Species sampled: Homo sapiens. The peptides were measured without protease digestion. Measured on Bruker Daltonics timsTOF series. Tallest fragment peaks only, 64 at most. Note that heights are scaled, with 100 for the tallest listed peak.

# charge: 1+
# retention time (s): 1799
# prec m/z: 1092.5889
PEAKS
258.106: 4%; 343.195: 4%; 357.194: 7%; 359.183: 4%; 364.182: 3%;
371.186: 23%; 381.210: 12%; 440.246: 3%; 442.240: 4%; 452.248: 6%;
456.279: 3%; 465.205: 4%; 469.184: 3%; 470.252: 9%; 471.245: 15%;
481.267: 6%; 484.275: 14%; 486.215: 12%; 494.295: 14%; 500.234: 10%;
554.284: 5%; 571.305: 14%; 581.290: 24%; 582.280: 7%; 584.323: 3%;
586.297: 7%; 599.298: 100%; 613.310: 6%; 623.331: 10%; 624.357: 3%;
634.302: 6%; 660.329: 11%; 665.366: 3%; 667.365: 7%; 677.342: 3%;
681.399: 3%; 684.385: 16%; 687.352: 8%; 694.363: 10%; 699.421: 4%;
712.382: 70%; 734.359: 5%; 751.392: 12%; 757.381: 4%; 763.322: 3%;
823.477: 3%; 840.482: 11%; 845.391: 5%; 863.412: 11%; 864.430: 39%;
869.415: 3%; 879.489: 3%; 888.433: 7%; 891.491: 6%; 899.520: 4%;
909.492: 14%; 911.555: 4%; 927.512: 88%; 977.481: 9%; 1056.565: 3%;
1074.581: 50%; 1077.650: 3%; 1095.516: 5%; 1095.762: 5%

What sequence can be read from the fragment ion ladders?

At charge 1+, a precursor m/z of 1092.5889 gives a neutral mass of 1091.582 Da.

y-ion series, C-terminus onward, starting at 19.018 (water plus a proton):
y? 381.210: +362.192 = a gap of unknown composition
y? 494.295: +113.085 = L/I
y? 623.331: +129.036 = E
y? 751.392: +128.061 = Q
Step from the final y ion to the whole peptide (MH+): 341.20 = a gap of unknown composition

b ladder from the N-terminus, baseline proton = 1.007:
b? 470.252: +469.245 = a gap of unknown composition
b? 599.298: +129.046 = E
b? 712.382: +113.084 = L/I
b? 840.482: +128.100 = K
b? 927.512: +87.030 = S
Subtracting water and the last b ion from MH+: 147.07 = F

The steps fix <gap 341.20>QELKSF, where a mass stands for residues that they leave open. L stands for leucine or isoleucine, which have the same mass.

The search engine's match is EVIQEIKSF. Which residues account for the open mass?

The gap of 341.20 is EVI, calculated 341.195.
Its calculated mass is 1091.586 Da, and the precursor gives 1091.582.

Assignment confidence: 99%
Ion assignments:
  258.106 internal QE
  371.186 internal IQE
  381.210 y3
  452.248 b4-18
  470.252 b4
  484.275 internal IQEI
  494.295 y4
  571.305 a5
  581.290 b5-18
  582.280 b5-17
  599.298 b5
  623.331 y5
  684.385 a6
  694.363 b6-18
  712.382 b6
  734.359 y6-17
  751.392 y6
  840.482 b7
  899.520 a8
  909.492 b8-18
  927.512 b8
  1074.581 p-18